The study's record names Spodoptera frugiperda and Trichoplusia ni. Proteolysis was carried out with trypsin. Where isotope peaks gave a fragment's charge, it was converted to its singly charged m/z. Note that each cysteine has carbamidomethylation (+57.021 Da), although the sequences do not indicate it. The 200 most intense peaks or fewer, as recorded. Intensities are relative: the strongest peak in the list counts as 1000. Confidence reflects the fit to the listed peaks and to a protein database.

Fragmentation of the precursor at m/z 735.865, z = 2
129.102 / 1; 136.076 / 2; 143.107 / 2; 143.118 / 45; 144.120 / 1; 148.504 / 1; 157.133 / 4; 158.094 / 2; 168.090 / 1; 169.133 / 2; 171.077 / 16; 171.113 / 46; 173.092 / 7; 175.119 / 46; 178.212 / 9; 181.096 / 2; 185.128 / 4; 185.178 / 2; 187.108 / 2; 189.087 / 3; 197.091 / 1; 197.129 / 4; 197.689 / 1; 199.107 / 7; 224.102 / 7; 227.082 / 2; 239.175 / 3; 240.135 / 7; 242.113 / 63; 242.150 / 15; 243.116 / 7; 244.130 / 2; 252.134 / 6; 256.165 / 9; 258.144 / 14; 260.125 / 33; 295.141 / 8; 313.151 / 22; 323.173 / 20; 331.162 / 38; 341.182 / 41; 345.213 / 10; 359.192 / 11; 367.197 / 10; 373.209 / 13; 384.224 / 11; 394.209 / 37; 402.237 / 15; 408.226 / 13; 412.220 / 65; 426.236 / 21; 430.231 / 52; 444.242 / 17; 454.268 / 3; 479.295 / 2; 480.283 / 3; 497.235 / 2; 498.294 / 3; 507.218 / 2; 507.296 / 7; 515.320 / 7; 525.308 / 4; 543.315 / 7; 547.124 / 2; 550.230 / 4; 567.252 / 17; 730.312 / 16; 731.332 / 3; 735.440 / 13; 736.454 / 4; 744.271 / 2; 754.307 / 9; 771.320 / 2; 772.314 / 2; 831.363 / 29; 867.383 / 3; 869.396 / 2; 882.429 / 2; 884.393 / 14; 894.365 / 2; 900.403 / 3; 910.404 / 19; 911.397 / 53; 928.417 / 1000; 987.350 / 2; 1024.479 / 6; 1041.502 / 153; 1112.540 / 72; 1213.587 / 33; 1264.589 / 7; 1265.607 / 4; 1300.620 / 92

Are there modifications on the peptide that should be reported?
No.

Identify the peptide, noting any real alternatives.
AVSTAIPTYYNDR
Assignment confidence: secure

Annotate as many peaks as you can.
928.417 -> y_7, 1041.502 -> y_8, 1300.620 -> y_11, 1112.540 -> y_9, 412.220 -> b_5-H2O, 242.113 -> internal-STA-H2O, 911.397 -> y_7-NH3, 430.231 -> b_5, 175.119 -> y_1, 171.113 -> b_2, 143.118 -> a_2, 341.182 -> b_4-H2O, 1213.587 -> y_10, 260.125 -> internal-STA, 831.363 -> y_6, 910.404 -> y_7-H2O, 567.252 -> y_4, 171.077 -> internal-ST-H2O, 730.312 -> y_5, 402.237 -> a_5, 258.144 -> b_3, 373.209 -> internal-STAI, 359.192 -> b_4, 754.307 -> internal-PTYYND, 240.135 -> b_3-H2O, 543.315 -> b_6, 199.107 -> internal-PT, 173.092 -> internal-TA, 243.116 -> internal-STA-H2O iso1, 515.320 -> a_6, 1024.479 -> y_8-NH3, 157.133 -> internal-AI-CO, 525.308 -> b_6-H2O, 550.230 -> y_4-NH3, 185.128 -> internal-AI, 189.087 -> internal-ST, 181.096 -> internal-PT-H2O, 187.108 -> internal-VS, 158.094 -> y_1-NH3, 136.076 -> Y immonium, 144.120 -> a_2 iso1

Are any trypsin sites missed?
None present.

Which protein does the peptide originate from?
Leucine-rich repeat-containing protein 4B (LOC118265358, A0A9R0CYT7, Spodoptera frugiperda), residues 541 to 553; number of other genes with the same peptide: 2.